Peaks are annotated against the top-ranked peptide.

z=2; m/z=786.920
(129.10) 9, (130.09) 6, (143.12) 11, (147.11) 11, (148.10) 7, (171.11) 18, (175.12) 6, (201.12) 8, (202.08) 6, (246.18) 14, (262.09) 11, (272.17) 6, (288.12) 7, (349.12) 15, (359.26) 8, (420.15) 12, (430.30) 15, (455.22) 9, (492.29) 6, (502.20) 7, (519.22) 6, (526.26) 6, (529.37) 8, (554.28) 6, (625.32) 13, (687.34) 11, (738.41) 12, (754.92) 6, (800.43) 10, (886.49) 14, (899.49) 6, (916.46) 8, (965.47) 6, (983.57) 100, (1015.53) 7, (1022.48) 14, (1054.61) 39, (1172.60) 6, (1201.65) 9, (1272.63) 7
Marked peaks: 147.11 -> y(1) +K, 246.18 -> y(2) +V, 359.26 -> y(3) +I, 430.30 -> y(4) +A, 529.37 -> y(5) +V, 983.57 -> y(9), 492.29 -> y(9)^2+, 1054.61 -> y(10) +A, 1201.65 -> y(11) +M[Oxidation], 171.11 -> b(2) +VA, 519.22 -> b(5) +SNM[Oxidation], 129.10 -> y(1)-H2O, 130.09 -> y(1)-NH3, 502.20 -> b(5)-NH3, 526.26 -> b(6)-CH4SO, 143.12 -> a(2), 754.92 -> precursor-CH4SO^2+, 202.08 -> int(SN), 262.09 -> int(NM[Oxidation]), 349.12 -> int(SNM[Oxidation]), 420.15 -> int(ASNM[Oxidation]), 455.22 -> int(PDLE), 554.28 -> int(PDLEV), 625.32 -> int(PDLEVA)
Best candidate: VASNM[Oxidation]APDLEVAIVK
Posterior probability: 0.99
PTMs: oxidation on M5; Theoretical neutral mass: 1571.8229 Da; Explained intensity: 72%; Bond coverage: 9 of 14; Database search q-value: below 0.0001

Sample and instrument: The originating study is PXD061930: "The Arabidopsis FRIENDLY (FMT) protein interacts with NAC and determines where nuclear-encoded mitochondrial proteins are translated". The sample is from Arabidopsis thaliana. The sample: material: seedlings; time: 8 days growth, 6 h biotin labelling; medium: liquid medium; extract: streptavidin-purified biotinylated proteins, on-bead trypsin digest. The digest was prepared with trypsin. The peptides were measured on Q Exactive Plus.